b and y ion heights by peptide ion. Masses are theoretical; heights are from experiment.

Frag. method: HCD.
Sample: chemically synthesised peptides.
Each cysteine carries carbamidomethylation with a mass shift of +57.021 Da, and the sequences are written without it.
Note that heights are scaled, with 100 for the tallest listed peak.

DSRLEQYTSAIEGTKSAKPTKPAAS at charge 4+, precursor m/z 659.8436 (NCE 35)
106.050 67 y1
177.087 13 y2
203.066 20 b2
301.151 8 b5++
336.190 14 y7++
345.177 81 y4
359.167 18 b3
365.180 23 b6++
446.712 12 b7++
472.251 36 b4
473.272 12 y5
495.947 13 y15+++
497.235 15 b8++
543.319 24 y11++
574.320 8 y6
593.843 10 y12++
601.294 45 b5
622.354 55 y13++
671.372 67 y7
686.875 56 y14++
729.353 100 b6
743.417 53 y15++
778.936 27 y16++
799.467 12 y8
822.452 54 y17++
872.976 28 y18++
892.416 34 b7
1151.533 17 b10

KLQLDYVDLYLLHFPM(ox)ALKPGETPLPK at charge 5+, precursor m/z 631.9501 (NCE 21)
227.655 1 y4++
242.186 1 b2
244.166 3 y2
299.682 1 b5++
370.245 4 b3
381.213 3 b6++
419.737 2 y8++
430.747 4 b7++
454.302 1 y4
465.595 2 y13+++
483.329 3 b4
483.785 1 y9++
488.261 8 b8++
514.618 1 y14+++
538.968 1 b13+++
544.803 5 b9++
555.350 1 y5
560.304 8 y15+++
575.845 1 y11++
597.999 26 y16+++
626.335 4 b10++
635.694 59 y17+++
649.363 1 y12++
682.877 1 b11++
684.393 1 y6
690.048 100 y18+++
697.889 5 y13++
727.743 24 y19+++
739.419 1 b12++
761.419 48 b6
766.085 86 y20+++
771.423 4 y14++
799.108 5 y21+++
807.948 1 b13++
838.467 5 y8
839.953 3 y15++
853.462 1 y22+++
860.488 8 b7
881.482 1 b14++
896.495 1 y16++
953.037 1 y17++
966.562 1 y9
971.526 1 b25+++
975.515 22 b8
1088.599 7 b9
1251.662 1 b10

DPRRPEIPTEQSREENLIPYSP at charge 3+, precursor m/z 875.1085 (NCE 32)
116.071 63 y1
203.103 100 y2
213.087 2 b2
366.166 8 y3
376.196 2 b6++
432.738 1 b7++
463.219 58 y4
525.289 1 b4
576.303 3 y5
910.948 11 b15++
932.472 2 y8
936.971 2 y16++
1081.053 17 b18++
1211.111 2 b20++

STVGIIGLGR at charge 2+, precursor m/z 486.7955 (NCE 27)
175.119 1 y1
189.087 19 b2
232.140 5 y2
288.155 2 b3
314.711 2 y6++
345.177 19 b4
345.224 4 y3
392.756 7 y8++
402.246 45 y4
443.279 1 y9++
458.261 8 b5
515.330 72 y5
571.345 1 b6
628.414 17 y6
685.436 100 y7
741.451 1 b8
784.504 38 y8

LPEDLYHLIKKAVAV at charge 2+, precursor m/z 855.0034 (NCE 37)
189.123 27 y2
211.144 59 b2
340.187 9 b3
434.714 14 b7++
455.214 100 b4
487.324 15 y5
491.256 7 b8++
568.298 19 b5
615.419 15 y6
711.411 12 b12++
731.361 14 b6
868.420 68 b7
978.646 10 y9
981.504 68 b8
1094.588 19 b9

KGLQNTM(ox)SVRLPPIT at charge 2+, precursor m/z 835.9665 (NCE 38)
120.066 5 y1
186.124 9 b2
233.150 3 y2
299.208 19 b3
330.202 20 y3
427.255 100 y4
540.339 2 y5
541.309 7 b5
566.301 12 b10++
622.837 3 y11++
622.843 3 b11++
642.357 5 b6
671.369 7 b12++
696.440 13 y6
776.437 2 b14++
795.509 15 y7
882.541 25 y8
1029.576 4 y9
1130.624 4 y10
1131.594 4 b10
1244.667 5 y11
1244.678 5 b11